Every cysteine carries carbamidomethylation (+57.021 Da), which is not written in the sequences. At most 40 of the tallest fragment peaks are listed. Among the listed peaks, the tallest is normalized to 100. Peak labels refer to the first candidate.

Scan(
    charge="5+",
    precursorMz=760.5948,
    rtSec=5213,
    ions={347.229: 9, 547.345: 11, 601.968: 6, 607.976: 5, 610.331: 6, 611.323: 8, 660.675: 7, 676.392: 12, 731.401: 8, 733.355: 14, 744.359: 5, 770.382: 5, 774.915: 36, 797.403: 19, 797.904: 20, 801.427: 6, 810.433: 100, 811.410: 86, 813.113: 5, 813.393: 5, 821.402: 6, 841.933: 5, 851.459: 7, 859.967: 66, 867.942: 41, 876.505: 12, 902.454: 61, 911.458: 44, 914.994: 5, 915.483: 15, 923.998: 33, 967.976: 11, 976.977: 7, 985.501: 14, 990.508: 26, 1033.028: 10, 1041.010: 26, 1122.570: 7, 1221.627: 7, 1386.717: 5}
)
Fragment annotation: 347.229: y3, 547.345: y5, 607.976: b17^3, 611.323: b11^2, 676.392: y6, 731.401: y13^2, 733.355: b13^2, 744.359: b7, 774.915: y14^2, 801.427: y15-18^2, 810.433: y15^2, 811.410: b15^2, 851.459: y16-17^2, 859.967: y16^2, 867.942: b16^2, 876.505: y8, 902.454: b17-18^2, 911.458: b17^2, 914.994: y17-18^2, 915.483: y17-17^2, 923.998: y17^2, 967.976: b18-18^2, 976.977: b18^2, 985.501: b9, 1033.028: y19^2, 1041.010: b19^2, 1122.570: b10, 1221.627: b11
Shortlist: {"SQGLDSRLQHVEDGVLSMQVASARQTESLESLLSK": "confident"}
Molecular formula: C158H268N48O58S
Theoretical neutral mass: 3797.9218 Da
Mass error: +4.2 ppm
Matched intensity: 85%
Source protein: Cytoskeleton-associated protein 4 (CKAP4, Q07065)
Observed mass: 3797.938 Da

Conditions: Sample: Homo sapiens. Recorded for this sample: strain: U2OS; treatment: hydroxyurea; time: 24 h; extract: His10-SUMO-2 conjugate purification (denaturing). Digestion protease: trypsin. For these spectra the fragmentation method was HCD.